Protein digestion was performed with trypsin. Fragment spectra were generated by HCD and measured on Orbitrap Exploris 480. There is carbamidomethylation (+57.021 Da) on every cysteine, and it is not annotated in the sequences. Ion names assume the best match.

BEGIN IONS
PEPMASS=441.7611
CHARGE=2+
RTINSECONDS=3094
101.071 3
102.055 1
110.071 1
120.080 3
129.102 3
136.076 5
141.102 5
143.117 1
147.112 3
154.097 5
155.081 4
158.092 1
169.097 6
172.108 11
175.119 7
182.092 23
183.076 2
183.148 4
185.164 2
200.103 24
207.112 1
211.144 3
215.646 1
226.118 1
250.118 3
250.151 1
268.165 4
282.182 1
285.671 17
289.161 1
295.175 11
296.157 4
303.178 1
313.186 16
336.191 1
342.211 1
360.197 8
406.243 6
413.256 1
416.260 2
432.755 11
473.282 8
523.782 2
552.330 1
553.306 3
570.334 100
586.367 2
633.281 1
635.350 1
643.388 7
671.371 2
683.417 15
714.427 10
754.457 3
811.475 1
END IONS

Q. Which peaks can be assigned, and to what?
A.
y1 +R	175.12
y2 +N	289.16
y3 +A	360.20
y4 +L	473.28
y5 +P	570.33
y5^2	285.67
y6 +I	683.42
y6^2	342.21
y7 +A	754.46
b2 +QA	200.10
b3 +I	313.19
y1-17	158.09
y5-17	553.31
b2-18	182.09
b2-17	183.08
b3-18	295.18
b3-17	296.16
a1	101.07
a2	172.11
p-18^2	432.76
IP-28 internal	183.15
IP internal	211.14
AIP internal	282.18

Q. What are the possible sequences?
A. {"QAIPLANR": 0.99}
Another precursor seems to contribute: APAGGLIGAR, 2+, precursor 441.76. Ions: b2 169.10, y3 303.18, y4 416.26, y6 586.37, y7 643.39, y8 714.43, y9 811.48